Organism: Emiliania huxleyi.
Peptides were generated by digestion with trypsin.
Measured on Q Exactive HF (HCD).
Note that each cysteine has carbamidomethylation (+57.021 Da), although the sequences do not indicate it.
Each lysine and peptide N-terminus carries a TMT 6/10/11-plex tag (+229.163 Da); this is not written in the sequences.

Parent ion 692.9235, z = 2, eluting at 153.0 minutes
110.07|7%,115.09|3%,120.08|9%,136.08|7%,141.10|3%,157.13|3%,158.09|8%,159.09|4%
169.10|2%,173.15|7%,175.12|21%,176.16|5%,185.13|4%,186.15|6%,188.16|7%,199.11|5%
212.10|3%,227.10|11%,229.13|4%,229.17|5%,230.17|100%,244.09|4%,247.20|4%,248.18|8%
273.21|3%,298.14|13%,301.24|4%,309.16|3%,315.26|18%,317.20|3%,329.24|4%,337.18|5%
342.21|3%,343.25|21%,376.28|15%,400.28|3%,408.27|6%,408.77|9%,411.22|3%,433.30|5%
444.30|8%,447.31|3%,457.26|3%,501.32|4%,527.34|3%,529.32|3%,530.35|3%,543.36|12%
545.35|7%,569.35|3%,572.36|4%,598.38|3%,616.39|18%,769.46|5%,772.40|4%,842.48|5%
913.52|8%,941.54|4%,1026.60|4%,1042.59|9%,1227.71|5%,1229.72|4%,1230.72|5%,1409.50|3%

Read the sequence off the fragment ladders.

The uncharged mass of the precursor at m/z 692.9235 (2+) is 1383.832 Da.

y-ion series, C-terminus onward, starting at 19.018 (water plus a proton):
y1 175.12: +156.10 = R
y? 543.36: +368.24 = a gap, not read here
y? 769.46: +226.10 = a gap, perhaps E + P
y? 941.54: +172.08 = a gap, perhaps A + T
y? 1042.59: +101.05 = T
Between the last y ion and the whole peptide (MH+): 342.25 = L/I with the terminal +229.16

The b ladder begins at 1.007 (a proton) and is read from the N-terminus:
b1 343.25: +342.24 = L/I with the terminal +229.16
b2 444.30: +101.05 = T
b3 545.35: +101.05 = T
b4 616.39: +71.04 = A
b6 842.48: +226.09 = a gap, perhaps E + P
b7 913.52: +71.04 = A
b8 1026.60: +113.08 = L/I
Between the last b ion and the whole peptide (MH+ - H2O): 340.23 = a gap, not read here

The complement of y 175.12 lies 184.13 from b 1026.60: a gap, perhaps A + L/I

The steps fix LTTA[226.09 Da]AL[184.13 Da]R, where a mass stands for residues that they leave open. I and L are not distinguished.

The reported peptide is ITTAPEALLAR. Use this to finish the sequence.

The gap of 226.09 is PE, calculated 226.095.
The gap of 184.13 is LA, calculated 184.121.
Its calculated mass is 1383.829 Da, and the precursor gives 1383.832.

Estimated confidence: 99%
Ion assignments:
158.09: y(1)-NH3
175.12: y(1)
229.13: y(2)-NH3
230.17: whole tag
298.14: int APE
315.26: a(1)
342.21: y(3)-NH3
343.25: b(1)
411.22: int PEAL
444.30: b(2)
527.34: b(3)-H2O
543.36: y(5)
545.35: b(3)
598.38: b(4)-H2O
616.39: b(4)
769.46: y(7)
842.48: b(6)
913.52: b(7)
941.54: y(9)
1026.60: b(8)
1042.59: y(10)